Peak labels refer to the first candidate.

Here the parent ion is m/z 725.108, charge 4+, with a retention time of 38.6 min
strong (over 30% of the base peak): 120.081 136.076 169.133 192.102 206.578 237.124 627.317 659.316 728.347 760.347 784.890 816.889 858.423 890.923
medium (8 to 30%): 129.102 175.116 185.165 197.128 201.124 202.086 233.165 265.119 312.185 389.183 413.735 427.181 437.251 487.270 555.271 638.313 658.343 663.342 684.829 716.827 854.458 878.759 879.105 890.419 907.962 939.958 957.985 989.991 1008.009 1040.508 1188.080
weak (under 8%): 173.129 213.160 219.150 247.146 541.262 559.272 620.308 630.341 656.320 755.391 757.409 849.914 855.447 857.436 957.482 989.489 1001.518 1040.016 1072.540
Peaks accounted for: 437.251 -> y3, 663.342 -> y5, 659.316 -> y10^2+, 716.827 -> y11^2+, 760.347 -> y12^2+, 816.889 -> y13^2+, 890.419 -> y14^2+, 939.958 -> y15^2+, 989.489 -> y16^2+, 1040.016 -> y17^2+, 265.119 -> b2, 627.317 -> y10-64^2+, 684.829 -> y11-64^2+, 728.347 -> y12-64^2+, 784.890 -> y13-64^2+, 858.423 -> y14-64^2+, 907.962 -> y15-64^2+, 1008.009 -> y17-64^2+, 237.124 -> a2, 427.181 -> internal-PVDD, 120.081 -> imm(F), 136.076 -> imm(Y), 890.923 -> y14^2+ isotope, 989.991 -> y16^2+ isotope
Peptide call: YTPVDDKTVVFISDYSM[+15.9949]TRPEVYR
P(correct): 0.99
Elemental formula: C130H197N31O42S
Monoisotopic mass: 2896.3953 Da
Matched intensity: 57%
Backbone bonds with an ion: 11 of 23
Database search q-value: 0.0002
From protein: PUA domain-containing protein (PF0071, Q8U4L1)
Residues: 243-266
Species: Pyrococcus furiosus

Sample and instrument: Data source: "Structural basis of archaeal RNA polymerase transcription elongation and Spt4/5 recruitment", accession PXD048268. The origin of the sample is Pyrococcus furiosus. Sample conditions: strain: HisOnly; material: His-tag affinity eluate from cell lysate; genotype: plasmid expressing 6xHis-tag only; treatment: pulldown bait: His-tag only (control); time: 12 hours growth; medium: half-strength SME with yeast extract, peptone, pyruvate; setting: 95 °C, anaerobic. Digested with trypsin. MS/MS acquired on Q Exactive HF.